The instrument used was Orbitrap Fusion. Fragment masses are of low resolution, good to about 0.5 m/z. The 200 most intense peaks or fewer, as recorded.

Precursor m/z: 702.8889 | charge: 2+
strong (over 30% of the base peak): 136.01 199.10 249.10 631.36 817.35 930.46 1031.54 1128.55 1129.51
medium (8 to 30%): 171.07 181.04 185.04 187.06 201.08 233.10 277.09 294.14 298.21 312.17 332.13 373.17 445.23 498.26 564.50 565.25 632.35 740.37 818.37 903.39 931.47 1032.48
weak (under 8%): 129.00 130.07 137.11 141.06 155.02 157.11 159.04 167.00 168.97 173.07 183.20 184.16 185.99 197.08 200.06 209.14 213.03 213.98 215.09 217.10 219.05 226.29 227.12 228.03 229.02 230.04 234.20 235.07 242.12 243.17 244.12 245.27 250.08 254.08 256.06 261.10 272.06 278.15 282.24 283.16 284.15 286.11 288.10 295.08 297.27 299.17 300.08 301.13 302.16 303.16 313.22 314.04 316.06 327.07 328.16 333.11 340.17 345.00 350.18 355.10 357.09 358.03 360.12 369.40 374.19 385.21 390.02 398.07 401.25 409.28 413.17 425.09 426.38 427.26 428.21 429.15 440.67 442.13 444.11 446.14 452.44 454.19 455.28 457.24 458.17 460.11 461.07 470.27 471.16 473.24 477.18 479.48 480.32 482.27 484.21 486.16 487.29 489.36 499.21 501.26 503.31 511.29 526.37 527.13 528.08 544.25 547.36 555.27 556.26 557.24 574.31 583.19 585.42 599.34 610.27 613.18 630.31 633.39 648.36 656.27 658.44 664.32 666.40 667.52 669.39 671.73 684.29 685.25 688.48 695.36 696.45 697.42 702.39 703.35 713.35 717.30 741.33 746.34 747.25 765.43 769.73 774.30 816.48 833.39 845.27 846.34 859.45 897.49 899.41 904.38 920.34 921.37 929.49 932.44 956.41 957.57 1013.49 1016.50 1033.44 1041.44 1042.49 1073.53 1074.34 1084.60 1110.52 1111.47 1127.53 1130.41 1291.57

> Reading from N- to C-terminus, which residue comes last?
That is arginine (R).

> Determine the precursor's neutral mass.
The value is 1403.763 Da, the product of (m/z − 1.00728) and 2.

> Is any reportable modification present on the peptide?
Yes; a heavy SILAC label on R10.

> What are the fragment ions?
185.04: y1
332.13: y2
445.23: y3
631.36: y4
817.35: y5
930.46: y6
1031.54: y7
1128.55: y8
565.25: y8^2+
277.09: b2
774.30: b6
1073.53: b8
1013.49: y7-18
1110.52: y8-18
249.10: a2
136.01: imm(Y)
159.04: imm(W)
446.14: y3 isotope
632.35: y4 isotope
818.37: y5 isotope
931.47: y6 isotope
1032.48: y7 isotope
1129.51: y8 isotope

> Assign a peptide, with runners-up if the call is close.
IYPTIWWLFR(+10)
Est. probability: 0.99

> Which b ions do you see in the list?
b2, b6 and b8.

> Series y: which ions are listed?
y1, y2, y3, y4, y5, y6, y7 and y8.